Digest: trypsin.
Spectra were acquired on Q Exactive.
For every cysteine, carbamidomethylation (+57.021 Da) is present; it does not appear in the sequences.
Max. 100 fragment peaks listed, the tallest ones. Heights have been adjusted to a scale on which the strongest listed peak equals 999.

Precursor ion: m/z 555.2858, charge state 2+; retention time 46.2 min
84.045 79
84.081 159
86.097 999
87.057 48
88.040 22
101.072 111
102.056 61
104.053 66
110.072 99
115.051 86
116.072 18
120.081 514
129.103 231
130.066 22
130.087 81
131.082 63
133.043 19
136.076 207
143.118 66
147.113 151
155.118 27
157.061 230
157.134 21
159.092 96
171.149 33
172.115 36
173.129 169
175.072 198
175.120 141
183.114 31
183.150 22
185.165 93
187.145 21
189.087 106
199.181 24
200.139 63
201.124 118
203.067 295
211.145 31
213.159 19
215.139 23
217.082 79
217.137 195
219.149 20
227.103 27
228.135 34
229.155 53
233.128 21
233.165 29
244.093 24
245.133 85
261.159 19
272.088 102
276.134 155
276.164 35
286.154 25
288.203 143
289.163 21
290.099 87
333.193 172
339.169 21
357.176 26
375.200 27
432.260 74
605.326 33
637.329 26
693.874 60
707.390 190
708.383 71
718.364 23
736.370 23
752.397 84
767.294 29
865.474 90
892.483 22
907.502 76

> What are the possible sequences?
SDSLFQVWK
Probability: 99%
Competing matches: nothing close

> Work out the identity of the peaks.
147.11: y1; 333.19: y2; 432.26: y3; 707.39: y5; 907.50: y7; 203.07: b2; 290.10: b3; 129.10: y1-H2O; 130.09: y1-NH3; 272.09: b3-H2O; 175.07: a2; 173.13: internal SL-CO; 183.11: internal SL-H2O; 200.14: internal QV-CO; 201.12: internal SL; 228.14: internal QV; 233.17: internal LF-CO; 261.16: internal LF; 276.13: internal FQ; 286.15: internal VW; 375.20: internal FQV; 84.05: immonium Q-NH3; 84.08: immonium K-NH3; 86.10: immonium L/I; 88.04: immonium D; 101.07: immonium Q; 120.08: immonium F; 159.09: immonium W

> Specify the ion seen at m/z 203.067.
Ion b2 is the peak at m/z 203.067: the first 2 residues (SD), charge 1+.